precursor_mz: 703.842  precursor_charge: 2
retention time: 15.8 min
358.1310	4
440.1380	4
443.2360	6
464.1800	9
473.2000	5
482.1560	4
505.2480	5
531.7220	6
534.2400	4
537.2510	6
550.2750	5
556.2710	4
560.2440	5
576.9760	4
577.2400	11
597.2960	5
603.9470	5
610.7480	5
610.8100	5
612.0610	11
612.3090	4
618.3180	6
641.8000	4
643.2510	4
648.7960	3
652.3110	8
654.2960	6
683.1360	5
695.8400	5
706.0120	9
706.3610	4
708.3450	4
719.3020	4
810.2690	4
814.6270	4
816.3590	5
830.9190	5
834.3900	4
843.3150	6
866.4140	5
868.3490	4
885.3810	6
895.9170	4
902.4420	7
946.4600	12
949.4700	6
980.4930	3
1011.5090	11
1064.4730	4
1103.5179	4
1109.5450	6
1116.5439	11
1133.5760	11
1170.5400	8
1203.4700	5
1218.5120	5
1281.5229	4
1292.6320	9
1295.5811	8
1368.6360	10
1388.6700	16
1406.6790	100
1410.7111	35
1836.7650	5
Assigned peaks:
  505.2480 y4+
  618.3180 y5+
  643.2510 b6-H2O+
  902.4420 b8+
  1116.5439 y9-NH3+
  1133.5760 y9+
  1406.6790 parent+
Leading candidate: DGTWSNKIPTC(+57.02)K - 90%
Matched intensity: 28%
Bond coverage: 3 of 11
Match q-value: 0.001
Residues whose order the peaks leave open: D1-T3, W4-K7, P9-K12

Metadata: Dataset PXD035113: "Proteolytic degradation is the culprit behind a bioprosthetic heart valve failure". The sample is from Homo sapiens. Enzyme: trypsin. Instrument for these spectra: maXis.